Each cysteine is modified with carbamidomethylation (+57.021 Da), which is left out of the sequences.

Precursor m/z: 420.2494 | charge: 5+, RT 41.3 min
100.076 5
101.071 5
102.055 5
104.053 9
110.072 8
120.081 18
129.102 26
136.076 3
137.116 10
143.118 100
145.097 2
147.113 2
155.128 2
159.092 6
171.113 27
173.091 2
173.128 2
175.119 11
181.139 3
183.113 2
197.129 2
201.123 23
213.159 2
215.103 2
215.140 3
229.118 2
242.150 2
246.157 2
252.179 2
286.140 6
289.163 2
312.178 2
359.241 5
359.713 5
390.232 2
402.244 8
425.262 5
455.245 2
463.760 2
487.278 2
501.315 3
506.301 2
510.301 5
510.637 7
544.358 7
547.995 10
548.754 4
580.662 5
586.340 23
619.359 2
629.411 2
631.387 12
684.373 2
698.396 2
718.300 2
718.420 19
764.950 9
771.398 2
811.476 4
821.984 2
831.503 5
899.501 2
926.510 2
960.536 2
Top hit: AVAVDLGNRKLEISSGKLAR
How sure: 99%
Alternative assignments: none
Mods: none; Chemical formula: C90H161N29O28; Error: +1.9 ppm; Explained intensity: 63%; Organism: Homo sapiens; Measured neutral mass: 2096.211 Da; Order not shown by the fragments: A1-V2, G7-L11, G16-K17
Peak labels: 175.12 = y1 | 246.16 = y2 | 359.24 = y3 | 544.36 = y5 | 631.39 = y6 | 718.42 = y7 | 359.71 = y7++ | 831.50 = y8 | 960.54 = y9 | 764.95 = y14++ | 510.30 = y14+++ | 548.00 = y15+++ | 586.34 = y16+++ | 619.36 = y17+++ | 171.11 = b2 | 242.15 = b3 | 143.12 = a2 | 173.13 = internal IS-CO | 183.11 = internal IS-H2O | 201.12 = internal IS | 215.10 = internal VD | 229.12 = internal DL | 286.14 = internal AVD | 102.06 = imm(E) | 510.64 = y14+++ 13C

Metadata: The sample is from Homo sapiens. The sample: strain: MCF-7; material: cell lysate; method: SILAC, Q Exactive; silac pair: MCF-7 vs MCF-7 control. Digestion of the proteins employed trypsin. For these spectra the fragmentation method was HCD.